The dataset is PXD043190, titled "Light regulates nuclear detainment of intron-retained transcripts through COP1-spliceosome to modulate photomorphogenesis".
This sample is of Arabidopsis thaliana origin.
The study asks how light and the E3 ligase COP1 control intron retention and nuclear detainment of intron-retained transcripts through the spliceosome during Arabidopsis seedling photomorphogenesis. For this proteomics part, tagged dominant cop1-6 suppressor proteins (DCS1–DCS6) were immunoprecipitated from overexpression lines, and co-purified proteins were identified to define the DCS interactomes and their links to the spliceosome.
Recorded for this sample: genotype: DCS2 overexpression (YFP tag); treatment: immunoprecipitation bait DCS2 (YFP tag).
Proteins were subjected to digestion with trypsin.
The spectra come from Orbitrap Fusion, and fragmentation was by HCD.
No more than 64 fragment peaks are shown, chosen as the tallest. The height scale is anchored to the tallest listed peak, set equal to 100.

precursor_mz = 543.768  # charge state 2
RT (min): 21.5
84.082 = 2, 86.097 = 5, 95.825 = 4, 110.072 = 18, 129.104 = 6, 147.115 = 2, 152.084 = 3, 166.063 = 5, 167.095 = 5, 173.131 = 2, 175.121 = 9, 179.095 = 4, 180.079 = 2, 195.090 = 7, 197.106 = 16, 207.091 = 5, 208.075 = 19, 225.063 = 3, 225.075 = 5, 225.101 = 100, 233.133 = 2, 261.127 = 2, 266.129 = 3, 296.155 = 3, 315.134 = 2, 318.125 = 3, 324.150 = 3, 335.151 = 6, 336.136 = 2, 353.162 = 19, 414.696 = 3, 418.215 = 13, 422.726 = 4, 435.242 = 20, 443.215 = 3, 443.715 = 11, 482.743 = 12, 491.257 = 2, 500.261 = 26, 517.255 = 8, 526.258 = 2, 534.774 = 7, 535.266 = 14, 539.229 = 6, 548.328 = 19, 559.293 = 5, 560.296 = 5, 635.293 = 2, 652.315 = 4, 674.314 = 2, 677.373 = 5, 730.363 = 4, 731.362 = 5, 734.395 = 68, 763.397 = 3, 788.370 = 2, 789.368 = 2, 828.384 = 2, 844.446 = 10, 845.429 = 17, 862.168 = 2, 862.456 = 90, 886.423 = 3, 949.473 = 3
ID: SHQGEIPYR (0.99)
Chemical formula: C47H71N15O15 | Peptide ends: one end was not made by the enzyme
Marked peaks:
y1	175.121
y3	435.242
y4	548.328
y5	677.373
y6	734.395
y7	862.456
y8++	500.261
b2	225.101
b3	353.162
b5	539.229
b6	652.315
y3-NH3	418.215
y7-H2O	844.446
y7-NH3	845.429
y7-H2O++	422.726
y8-H2O++	491.257
b2-H2O	207.091
b3-H2O	335.151
b3-NH3	336.136
b6-NH3	635.293
b7-H2O	731.362
a2	197.106
precursor-H2O++	534.774
precursor-NH3++	535.266
internal-PY-CO	233.133
internal-PY	261.127
internal-HQ	266.129
internal-QGE	315.134
imm L/I	86.097
imm H	110.072